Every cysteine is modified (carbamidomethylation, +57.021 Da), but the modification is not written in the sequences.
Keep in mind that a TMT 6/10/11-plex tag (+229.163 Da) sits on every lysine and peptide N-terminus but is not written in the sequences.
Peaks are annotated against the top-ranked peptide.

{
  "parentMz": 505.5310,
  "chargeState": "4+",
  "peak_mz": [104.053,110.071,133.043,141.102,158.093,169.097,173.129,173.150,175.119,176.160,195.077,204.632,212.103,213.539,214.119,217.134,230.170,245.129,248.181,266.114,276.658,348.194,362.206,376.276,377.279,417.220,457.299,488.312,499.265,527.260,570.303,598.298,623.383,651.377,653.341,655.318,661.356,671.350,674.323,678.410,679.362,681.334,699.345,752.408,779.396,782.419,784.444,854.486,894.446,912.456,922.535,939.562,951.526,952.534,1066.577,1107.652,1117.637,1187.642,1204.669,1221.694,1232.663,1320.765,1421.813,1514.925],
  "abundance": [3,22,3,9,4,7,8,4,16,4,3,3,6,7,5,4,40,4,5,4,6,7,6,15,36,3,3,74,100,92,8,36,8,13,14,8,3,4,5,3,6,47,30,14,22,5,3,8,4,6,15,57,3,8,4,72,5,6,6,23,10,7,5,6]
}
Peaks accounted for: 110.071 immonium H, 133.043 immonium C(cam), 141.102 internal PA-CO, 158.093 y1-NH3, 169.097 internal PA, 175.119 y1, 212.103 internal NP, 214.119 internal VN, 217.134 internal PF-CO, 230.170 intact tag, 245.129 internal PF, 362.206 a1, 499.265 a2, 527.260 b2, 570.303 a3, 598.298 b3, 671.350 a4, 678.410 y3-NH3, 681.334 b4-H2O, 699.345 b4, 894.446 b6-H2O, 912.456 b6, 922.535 y5-NH3, 939.562 y5, 1107.652 y7, 1204.669 y8-NH3, 1221.694 y8, 1320.765 y9, 1421.813 y10
Best match: CHATVNPAPFYKR (very high)
Modified residues: only the fixed ones
Molecular formula: C86[13C]8H145N23[15N]2O22S
Monoisotopic mass: 2018.0926 Da
Explained intensity: 66%
Backbone bonds with an ion: 7 of 12
Observed mass: 2018.095 Da
Residues the ladder does not order: C1-H2, P7-A8, P9-K12

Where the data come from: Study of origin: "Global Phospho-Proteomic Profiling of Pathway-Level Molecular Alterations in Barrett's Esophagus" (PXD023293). Sample: Homo sapiens. The sample: material: esophageal biopsy; multiplexed: Barrett's esophagus, paired adjacent normal and non-Barrett's control biopsies. Digestion was done with trypsin. For these measurements the instrument was Q Exactive HF-X. Peaks come from MaxQuant's processed lists, in which most multiply charged fragments are given as 1+.